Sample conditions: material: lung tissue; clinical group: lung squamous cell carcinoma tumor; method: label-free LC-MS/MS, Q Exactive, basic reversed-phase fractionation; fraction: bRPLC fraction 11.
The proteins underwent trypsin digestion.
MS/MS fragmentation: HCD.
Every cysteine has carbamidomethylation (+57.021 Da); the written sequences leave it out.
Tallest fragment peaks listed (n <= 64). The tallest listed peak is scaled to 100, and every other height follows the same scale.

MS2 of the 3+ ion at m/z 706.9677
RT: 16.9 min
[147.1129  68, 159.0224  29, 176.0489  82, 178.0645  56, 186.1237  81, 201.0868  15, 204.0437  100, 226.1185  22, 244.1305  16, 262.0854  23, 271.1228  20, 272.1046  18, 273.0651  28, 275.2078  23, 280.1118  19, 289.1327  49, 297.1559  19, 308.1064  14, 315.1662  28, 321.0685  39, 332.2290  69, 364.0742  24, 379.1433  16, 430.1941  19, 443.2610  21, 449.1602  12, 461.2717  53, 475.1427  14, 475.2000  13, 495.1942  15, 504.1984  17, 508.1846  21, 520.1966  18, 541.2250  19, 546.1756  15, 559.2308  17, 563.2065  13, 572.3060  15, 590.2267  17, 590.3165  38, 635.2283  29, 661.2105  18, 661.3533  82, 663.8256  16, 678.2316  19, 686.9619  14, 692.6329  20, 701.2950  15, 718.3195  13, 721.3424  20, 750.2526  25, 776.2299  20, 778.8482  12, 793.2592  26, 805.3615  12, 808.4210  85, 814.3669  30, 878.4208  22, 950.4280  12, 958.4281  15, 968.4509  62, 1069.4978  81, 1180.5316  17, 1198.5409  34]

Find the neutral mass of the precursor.
M = (m/z − 1.00728) × 3 = 2117.881 Da.

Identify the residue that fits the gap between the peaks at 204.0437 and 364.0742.
It works out to 160.0305, which fits cysteine (C) with carbamidomethylation (residue mass 160.0306).

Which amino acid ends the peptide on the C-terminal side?
Lysine, i.e. K.

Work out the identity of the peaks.
147.11 (y1 +K) | 275.21 (y2 +K) | 332.23 (y3 +G) | 461.27 (y4 +E) | 590.32 (y5 +E) | 661.35 (y6 +A) | 808.42 (y7 +F) | 968.45 (y8 +C) | 1069.50 (y9 +T) | 1198.54 (y10 +E) | 663.83 (y11^2 +K) | 778.85 (y13^2 +DD) | 814.37 (y14^2 +A) | 878.42 (y15^2 +K) | 958.43 (y16^2 +C) | 204.04 (b1 +[Carbamyl]-C) | 364.07 (b2 +C) | 563.21 (b4 +KA) | 678.23 (b5 +D) | 793.26 (b6 +D) | 443.26 (y4-18) | 572.31 (y5-18) | 1180.53 (y10-18) | 805.36 (y14-18^2) | 475.14 (b3-17) | 546.18 (b4-17) | 661.21 (b5-17) | 776.23 (b6-17) | 176.05 (a1) | 701.30 (precursor-17^3) | 186.12 (GK internal) | 201.09 (AE internal) | 244.13 (DK internal) | 262.09 (TC internal) | 280.11 (CF-28 internal) | 289.13 (CK internal) | 308.11 (CF internal) | 315.17 (KAD internal) | 379.14 (CFA internal) | 430.19 (KADD internal) | 475.20 (CKAD internal) | 508.18 (CFAE internal)

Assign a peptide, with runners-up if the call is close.
[Carbamyl]-CCKADDKETCFAEEGKK (almost certain, 99%)

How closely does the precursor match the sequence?
Theoretical m/z 706.9678; mass error -0.2 ppm.

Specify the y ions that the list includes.
y1, y2, y3, y4, y5, y6, y7, y8, y9, y10, y11, y13, y14, y15 and y16.